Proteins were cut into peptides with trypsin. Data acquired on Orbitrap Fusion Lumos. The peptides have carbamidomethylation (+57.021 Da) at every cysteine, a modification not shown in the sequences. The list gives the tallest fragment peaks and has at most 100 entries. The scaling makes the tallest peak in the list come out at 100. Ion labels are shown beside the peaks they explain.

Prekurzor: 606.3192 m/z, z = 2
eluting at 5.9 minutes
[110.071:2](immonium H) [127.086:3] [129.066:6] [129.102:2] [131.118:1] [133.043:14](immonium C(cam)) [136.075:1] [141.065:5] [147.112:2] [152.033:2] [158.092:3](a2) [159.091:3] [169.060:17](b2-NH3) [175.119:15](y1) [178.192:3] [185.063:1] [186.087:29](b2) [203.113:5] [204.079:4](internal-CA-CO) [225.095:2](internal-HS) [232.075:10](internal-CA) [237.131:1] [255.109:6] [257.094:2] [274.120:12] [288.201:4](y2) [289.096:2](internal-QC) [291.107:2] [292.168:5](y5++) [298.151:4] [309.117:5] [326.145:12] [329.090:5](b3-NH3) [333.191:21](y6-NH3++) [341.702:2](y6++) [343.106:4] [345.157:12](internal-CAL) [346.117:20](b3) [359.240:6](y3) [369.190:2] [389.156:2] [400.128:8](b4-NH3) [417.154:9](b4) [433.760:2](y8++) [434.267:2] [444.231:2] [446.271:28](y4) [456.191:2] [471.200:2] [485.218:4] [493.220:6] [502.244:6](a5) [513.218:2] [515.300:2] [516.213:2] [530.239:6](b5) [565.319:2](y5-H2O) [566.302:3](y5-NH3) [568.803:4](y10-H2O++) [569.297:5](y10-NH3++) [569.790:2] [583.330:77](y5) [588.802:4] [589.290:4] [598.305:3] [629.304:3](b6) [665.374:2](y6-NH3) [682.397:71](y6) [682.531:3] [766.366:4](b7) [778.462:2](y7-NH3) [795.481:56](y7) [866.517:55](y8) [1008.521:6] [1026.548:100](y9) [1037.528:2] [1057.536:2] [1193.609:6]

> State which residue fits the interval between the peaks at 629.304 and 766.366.
The peaks are 137.062 apart, matching histidine (H) with residue mass 137.059.

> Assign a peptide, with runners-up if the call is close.
* GQCALVHSALR | 99%

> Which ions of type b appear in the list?
b2, b3, b4, b5, b6 and b7.

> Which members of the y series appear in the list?
y1, y2, y3, y4, y5, y6, y7, y8 and y9.

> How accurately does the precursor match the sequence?
The deviation from the calculated m/z of 606.3193 is -0.2 ppm.